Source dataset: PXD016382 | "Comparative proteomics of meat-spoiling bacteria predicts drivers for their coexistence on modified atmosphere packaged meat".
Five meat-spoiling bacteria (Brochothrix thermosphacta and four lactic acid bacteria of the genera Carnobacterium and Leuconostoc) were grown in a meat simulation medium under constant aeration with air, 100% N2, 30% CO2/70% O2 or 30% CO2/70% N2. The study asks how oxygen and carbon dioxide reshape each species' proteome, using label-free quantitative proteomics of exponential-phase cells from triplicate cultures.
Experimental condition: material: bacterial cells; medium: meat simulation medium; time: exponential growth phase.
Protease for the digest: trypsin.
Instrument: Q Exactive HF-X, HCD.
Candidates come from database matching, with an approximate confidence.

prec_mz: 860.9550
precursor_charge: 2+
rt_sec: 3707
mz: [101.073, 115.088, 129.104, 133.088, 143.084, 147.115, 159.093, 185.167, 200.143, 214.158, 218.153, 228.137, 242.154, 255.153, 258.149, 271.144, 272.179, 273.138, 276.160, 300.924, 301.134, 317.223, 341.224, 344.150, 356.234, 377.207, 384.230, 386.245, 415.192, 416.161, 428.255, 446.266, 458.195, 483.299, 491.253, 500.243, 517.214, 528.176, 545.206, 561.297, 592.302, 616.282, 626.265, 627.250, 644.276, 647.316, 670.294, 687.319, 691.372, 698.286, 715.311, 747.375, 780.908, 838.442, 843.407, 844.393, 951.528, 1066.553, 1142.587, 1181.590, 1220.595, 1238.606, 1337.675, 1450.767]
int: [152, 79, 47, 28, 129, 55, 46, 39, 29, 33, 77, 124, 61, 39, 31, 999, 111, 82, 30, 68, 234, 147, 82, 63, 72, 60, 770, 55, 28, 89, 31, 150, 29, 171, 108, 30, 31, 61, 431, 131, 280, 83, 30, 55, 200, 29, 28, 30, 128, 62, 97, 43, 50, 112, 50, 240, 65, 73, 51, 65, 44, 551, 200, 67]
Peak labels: 271.14 b2 | 384.23 b3 | 1238.61 y11 | 592.30 y5 | 1337.68 y12 | 483.30 b4 | 101.07 imm. Q | 143.08 b1 | 691.37 y6 | 838.44 y7 | 491.25 y4 | 341.22 int QLV | 115.09 a1 | 1066.55 y9 | 356.23 a3 | 1450.77 y13 | 1181.59 y10 | 951.53 y8 | 344.15 int DDL | 242.15 int QL | 377.21 y3 | 147.12 y1 | 780.91 y14-H2O 2+ | 129.10 y1-H2O | 1220.60 y11-H2O | 214.16 int QL-CO | 258.15 y2-H2O | 276.16 y2
Best candidate: (+43.01)-VQLVGDDLFVTNTEK, probability 90%
Chemical formula: C75H121N19O27
Mass error: +16.0 ppm
Backbone bonds with an ion: 14 of 14
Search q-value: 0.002
Measured neutral mass: 1719.895 Da